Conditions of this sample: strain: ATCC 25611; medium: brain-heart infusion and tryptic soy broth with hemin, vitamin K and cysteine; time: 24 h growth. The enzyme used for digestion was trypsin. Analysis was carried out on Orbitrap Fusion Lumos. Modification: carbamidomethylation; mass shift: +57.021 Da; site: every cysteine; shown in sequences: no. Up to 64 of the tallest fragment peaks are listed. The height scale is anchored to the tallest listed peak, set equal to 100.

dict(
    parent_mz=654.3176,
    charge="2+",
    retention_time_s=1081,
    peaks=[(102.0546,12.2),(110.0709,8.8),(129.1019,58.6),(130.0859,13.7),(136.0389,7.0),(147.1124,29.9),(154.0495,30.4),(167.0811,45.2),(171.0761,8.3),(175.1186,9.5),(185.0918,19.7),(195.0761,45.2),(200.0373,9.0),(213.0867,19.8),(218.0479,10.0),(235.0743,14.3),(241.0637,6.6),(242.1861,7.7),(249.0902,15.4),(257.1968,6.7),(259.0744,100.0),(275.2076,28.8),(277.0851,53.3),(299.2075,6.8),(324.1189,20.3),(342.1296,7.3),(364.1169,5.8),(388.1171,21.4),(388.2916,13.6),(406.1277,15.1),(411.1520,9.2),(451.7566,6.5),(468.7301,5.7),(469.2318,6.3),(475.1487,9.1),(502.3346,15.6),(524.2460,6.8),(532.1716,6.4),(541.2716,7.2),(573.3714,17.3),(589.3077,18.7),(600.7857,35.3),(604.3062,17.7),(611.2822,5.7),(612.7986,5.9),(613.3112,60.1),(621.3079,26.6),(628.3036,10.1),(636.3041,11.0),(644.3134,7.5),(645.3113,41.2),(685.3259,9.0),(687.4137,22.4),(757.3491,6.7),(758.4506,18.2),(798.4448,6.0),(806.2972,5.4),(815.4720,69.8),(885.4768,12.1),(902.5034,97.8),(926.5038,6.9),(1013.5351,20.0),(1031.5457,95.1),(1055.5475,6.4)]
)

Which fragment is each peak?
259.07: b2-H2O
902.50: y9
1031.55: y10
815.47: y8
129.10: y1-H2O
277.09: b2
645.31: precursor-H2O(2+)
147.11: y1
275.21: y2
687.41: y6
388.12: b3-H2O
1013.54: y10-H2O
213.09: b2-CH4SO
758.45: y7
573.37: y5
502.33: y4
249.09: a2
406.13: b3
130.09: y1-NH3
388.29: y3
102.05: a1
885.48: y9-NH3
475.15: b4-H2O
242.19: int. LK
342.13: b3-CH4SO
257.20: y2-H2O
451.76: y9(2+)
532.17: b5-H2O
798.44: y8-NH3
364.12: int. M[Oxidation]ES
806.30: b8

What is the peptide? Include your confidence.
{"[Acetyl]-SM[Oxidation]ESGANANLKK": "good, 90%"}

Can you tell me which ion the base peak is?
Ion b2-H2O is the peak at m/z 259.0744: the first 2 residues (SM), charge 1+ after loss of water.

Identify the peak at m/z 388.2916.
The peak at m/z 388.2916 comes from y3, that is, the last 3 residues (LKK), charge 1+.

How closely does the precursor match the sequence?
+1.5 ppm, based on a calculated m/z of 654.3166.

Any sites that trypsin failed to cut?
1 found, after K11.